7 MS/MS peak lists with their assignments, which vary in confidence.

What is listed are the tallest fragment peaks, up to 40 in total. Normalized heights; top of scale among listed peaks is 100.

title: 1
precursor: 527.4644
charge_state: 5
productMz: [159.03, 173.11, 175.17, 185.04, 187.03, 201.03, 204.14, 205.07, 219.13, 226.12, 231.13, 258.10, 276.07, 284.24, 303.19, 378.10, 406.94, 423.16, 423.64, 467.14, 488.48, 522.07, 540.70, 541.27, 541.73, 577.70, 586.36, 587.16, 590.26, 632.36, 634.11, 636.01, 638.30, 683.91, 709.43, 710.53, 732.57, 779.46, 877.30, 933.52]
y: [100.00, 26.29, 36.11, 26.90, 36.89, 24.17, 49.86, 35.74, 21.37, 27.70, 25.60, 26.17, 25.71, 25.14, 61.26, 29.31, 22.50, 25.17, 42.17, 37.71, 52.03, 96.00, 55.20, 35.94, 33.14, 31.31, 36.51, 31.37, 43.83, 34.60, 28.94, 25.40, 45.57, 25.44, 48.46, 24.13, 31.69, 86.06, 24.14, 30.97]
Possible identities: {"VKHW[Oxidation]ITFNEPWVFSHAGYDVGK": "55%", "VKH[Oxidation]WITFNEPWVFSHAGYDVGK": "10%"}
The peaks do not settle the modification site.
Interpreted peaks, taking the likeliest candidate: 159.03 (immonium W) | 204.14 (y(2)) | 284.24 (b(4)++) | 303.19 (y(3)) | 488.48 (y(13)+++) | 522.07 (b(8)++) | 586.36 (b(9)++) | 590.26 (y(11)++) | 638.30 (y(6)) | 709.43 (y(7)) | 710.53 (y(7) 13C) | 933.52 (y(9))

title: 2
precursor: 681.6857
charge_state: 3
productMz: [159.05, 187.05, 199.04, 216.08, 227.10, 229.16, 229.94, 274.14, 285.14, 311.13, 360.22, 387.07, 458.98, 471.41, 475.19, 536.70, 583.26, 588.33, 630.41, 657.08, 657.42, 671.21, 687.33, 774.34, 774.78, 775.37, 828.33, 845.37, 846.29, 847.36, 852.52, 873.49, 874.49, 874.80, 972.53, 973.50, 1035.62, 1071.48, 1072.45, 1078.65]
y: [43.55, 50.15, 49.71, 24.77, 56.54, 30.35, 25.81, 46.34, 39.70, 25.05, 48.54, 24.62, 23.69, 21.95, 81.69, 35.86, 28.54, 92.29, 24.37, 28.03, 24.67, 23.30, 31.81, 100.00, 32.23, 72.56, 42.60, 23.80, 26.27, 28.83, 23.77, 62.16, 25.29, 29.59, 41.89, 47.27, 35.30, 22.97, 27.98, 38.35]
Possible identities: {"AAMLDQTNPEVVSVLN[Deamidated]NVK": "95%"}
Interpreted peaks: 274.14 (b(3)) | 360.22 (y(3)) | 387.07 (b(4)) | 475.19 (y(4)) | 536.70 (b(10)++) | 588.33 (y(5)) | 630.41 (b(6)) | 657.08 (y(12)++) | 687.33 (y(6)) | 774.34 (y(7)) | 845.37 (b(8)) | 873.49 (y(8)) | 874.49 (y(8) 13C) | 972.53 (y(9)) | 1071.48 (b(10))

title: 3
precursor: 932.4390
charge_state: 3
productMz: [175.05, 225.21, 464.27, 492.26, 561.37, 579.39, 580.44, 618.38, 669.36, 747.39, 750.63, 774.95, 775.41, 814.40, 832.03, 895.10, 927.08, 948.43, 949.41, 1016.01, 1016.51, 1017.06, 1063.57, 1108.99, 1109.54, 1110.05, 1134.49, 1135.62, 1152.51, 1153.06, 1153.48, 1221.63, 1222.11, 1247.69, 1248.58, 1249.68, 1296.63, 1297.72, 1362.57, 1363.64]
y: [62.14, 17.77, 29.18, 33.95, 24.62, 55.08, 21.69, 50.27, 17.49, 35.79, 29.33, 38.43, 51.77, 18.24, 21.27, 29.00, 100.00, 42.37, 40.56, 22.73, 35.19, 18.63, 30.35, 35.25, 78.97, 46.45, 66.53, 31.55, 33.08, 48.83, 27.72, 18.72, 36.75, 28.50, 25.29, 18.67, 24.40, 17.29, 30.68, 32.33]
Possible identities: {"IGIAHSPAW[Oxidation]FEAHDLADSQDGASIDR": "65%", "IGIAHSP[Oxidation]AWFEAHDLADSQDGASIDR": "5%"}
The peaks do not settle the modification site.
Interpreted peaks, taking the likeliest candidate: 175.05 (y(1)) | 464.27 (a(5)) | 492.26 (b(5)) | 561.37 (y(5)) | 579.39 (b(6)) | 580.44 (b(6) 13C) | 618.38 (y(6)) | 747.39 (b(8)) | 750.63 (y(14)++) | 774.95 (b(14)++) | 814.40 (y(22)+++) | 895.10 (y(25)+++) | 948.43 (y(9)) | 1016.01 (y(18)-H2O++) | 1063.57 (y(10)) | 1108.99 (y(20)++) | 1134.49 (y(11)) | 1135.62 (y(11) 13C) | 1152.51 (y(21)++) | 1247.69 (y(12) or y(23)-H2O++) | 1296.63 (b(12)) | 1297.72 (b(12) 13C) | 1362.57 (y(13)) | 1363.64 (y(13) 13C)

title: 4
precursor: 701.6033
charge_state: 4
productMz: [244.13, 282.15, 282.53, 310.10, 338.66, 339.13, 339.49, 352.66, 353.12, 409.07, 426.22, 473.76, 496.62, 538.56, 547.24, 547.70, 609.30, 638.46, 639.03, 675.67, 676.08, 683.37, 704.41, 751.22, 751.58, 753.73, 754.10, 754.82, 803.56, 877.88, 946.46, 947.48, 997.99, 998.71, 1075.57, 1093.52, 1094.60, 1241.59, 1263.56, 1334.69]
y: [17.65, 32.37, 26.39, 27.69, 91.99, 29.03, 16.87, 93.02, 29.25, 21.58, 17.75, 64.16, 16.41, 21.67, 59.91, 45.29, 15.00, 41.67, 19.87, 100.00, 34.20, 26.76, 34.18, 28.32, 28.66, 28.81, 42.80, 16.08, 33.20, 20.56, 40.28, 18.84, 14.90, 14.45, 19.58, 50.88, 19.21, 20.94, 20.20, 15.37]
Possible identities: {"RDH[Carbamidomethyl]MVLLEFVTAAGITHGMDELYK": "10%", "RDHM[Carbamidomethyl]VLLEFVTAAGITHGMDELYK": "10%", "RDHMVLLE[Carbamidomethyl]FVTAAGITHGMDELYK": "10%"}
The peaks do not settle the modification site.
Interpreted peaks, taking the likeliest candidate: 244.13 (a(2)) | 310.10 (y(2)) | 547.24 (y(9)++) | 751.58 (b(20)+++) | 754.10 (y(14)++) | 803.56 (y(15)++) | 997.99 (y(18)++) | 1075.57 (y(9)-H2O) | 1093.52 (y(9)) | 1094.60 (y(9) 13C) | 1263.56 (y(11)) | 1334.69 (y(12))

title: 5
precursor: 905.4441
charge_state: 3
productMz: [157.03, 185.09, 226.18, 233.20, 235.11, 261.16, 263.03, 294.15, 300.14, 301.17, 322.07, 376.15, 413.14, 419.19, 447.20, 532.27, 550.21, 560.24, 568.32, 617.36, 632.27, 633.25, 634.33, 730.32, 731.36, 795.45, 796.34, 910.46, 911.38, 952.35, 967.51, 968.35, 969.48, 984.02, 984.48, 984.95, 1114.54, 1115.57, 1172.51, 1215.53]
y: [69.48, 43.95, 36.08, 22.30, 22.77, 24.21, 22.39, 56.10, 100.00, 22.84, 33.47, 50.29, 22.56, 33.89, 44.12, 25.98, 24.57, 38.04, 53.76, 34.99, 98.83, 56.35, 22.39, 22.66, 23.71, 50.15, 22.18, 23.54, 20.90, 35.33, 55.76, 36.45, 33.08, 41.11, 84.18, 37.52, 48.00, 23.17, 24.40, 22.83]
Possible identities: {"ALDFILGW[Oxidation]HLDTTTFGDYPQIM[Oxidation]K": "55%", "ALDFILGWH[Oxidation]LDTTTFGDYPQIM[Oxidation]K": "10%"}
The peaks do not settle the modification site.
Interpreted peaks, taking the likeliest candidate: 157.03 (a(2)) | 185.09 (b(2)) | 294.15 (y(2)) | 300.14 (b(3)) | 447.20 (b(4)) | 532.27 (a(5)) | 560.24 (b(5)) | 632.27 (y(5)) | 730.32 (b(7)) | 795.45 (y(6)) | 796.34 (y(6) 13C) | 910.46 (y(7)) | 967.51 (y(8)) | 968.35 (y(8) 13C) | 1114.54 (y(9)) | 1115.57 (y(9) 13C) | 1215.53 (y(10))

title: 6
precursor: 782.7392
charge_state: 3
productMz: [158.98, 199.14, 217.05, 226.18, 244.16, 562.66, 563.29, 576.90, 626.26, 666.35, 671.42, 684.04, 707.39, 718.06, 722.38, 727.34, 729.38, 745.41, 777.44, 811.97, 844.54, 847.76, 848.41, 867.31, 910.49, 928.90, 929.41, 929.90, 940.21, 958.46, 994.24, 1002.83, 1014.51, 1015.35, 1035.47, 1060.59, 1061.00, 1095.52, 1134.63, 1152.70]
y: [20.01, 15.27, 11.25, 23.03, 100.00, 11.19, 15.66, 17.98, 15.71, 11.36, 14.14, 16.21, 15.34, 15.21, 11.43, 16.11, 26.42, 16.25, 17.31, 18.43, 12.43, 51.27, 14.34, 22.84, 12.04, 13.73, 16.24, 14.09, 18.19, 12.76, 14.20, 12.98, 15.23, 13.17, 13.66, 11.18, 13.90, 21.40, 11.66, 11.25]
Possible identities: {"IIGFHGFAGN[Deamidated]HVNSIGAYFVPK": "90%"}
Interpreted peaks: 199.14 (a(2)) | 226.18 (y(2)-H2O) | 244.16 (y(2)) | 576.90 (b(11)++) | 626.26 (b(12)++) | 666.35 (y(12)++) | 707.39 (y(6)-NH3 or y(20)+++) | 718.06 (b(14)-H2O++) | 727.34 (b(14)++) | 745.41 (y(21)+++) | 811.97 (b(16)++) | 847.76 (b(17)++) | 929.41 (b(18)++) | 958.46 (y(18)++) | 1002.83 (b(19)++) | 1061.00 (y(20)++) | 1095.52 (y(10)) | 1134.63 (b(11)-H2O) | 1152.70 (b(11))

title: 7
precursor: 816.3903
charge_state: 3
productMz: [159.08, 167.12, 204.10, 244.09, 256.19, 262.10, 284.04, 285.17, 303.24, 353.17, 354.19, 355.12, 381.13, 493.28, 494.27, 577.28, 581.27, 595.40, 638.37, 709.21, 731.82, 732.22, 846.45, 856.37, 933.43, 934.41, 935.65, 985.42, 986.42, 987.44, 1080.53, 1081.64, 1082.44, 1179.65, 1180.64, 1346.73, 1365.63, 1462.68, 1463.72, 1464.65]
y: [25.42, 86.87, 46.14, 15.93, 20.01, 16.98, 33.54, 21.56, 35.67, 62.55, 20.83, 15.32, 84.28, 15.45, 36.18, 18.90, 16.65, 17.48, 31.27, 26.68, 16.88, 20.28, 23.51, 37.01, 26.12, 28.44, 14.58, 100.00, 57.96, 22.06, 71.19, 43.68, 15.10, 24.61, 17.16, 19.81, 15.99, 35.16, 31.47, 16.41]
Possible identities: {"H[Carbamidomethyl]WITFNEPWVFSHAGYDVGK": "55%", "[Carbamidomethyl]-HWITFNEPWVFSHAGYDVGK": "15%"}
The peaks do not settle the modification site.
Interpreted peaks, taking the likeliest candidate: 159.08 (immonium W) | 167.12 (a(1)) | 204.10 (y(2)) | 303.24 (y(3)) | 353.17 (a(2)) | 381.13 (b(2)) | 493.28 (b(7)++) | 494.27 (b(3)) | 577.28 (b(4)-H2O) | 581.27 (y(5)) | 595.40 (b(4)) | 638.37 (y(6)) | 709.21 (y(7)) | 732.22 (y(13)++) | 846.45 (y(8)) | 856.37 (b(6)) | 933.43 (y(9)) | 934.41 (b(15)++) | 985.42 (b(7)) | 986.42 (b(7) 13C) | 1080.53 (y(10)) | 1081.64 (y(10) 13C) | 1179.65 (y(11)) | 1180.64 (y(11) 13C) | 1365.63 (y(12)) | 1462.68 (y(13)) | 1463.72 (y(13) 13C)

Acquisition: The sample under study is from Arabidopsis thaliana. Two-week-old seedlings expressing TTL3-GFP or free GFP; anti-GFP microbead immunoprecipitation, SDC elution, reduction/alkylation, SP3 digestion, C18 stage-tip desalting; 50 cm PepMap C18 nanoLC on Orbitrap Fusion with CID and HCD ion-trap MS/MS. Peptides were generated by digestion with trypsin. Source instrument: Orbitrap Fusion. The fragment scans are low resolution (about ±0.5 m/z).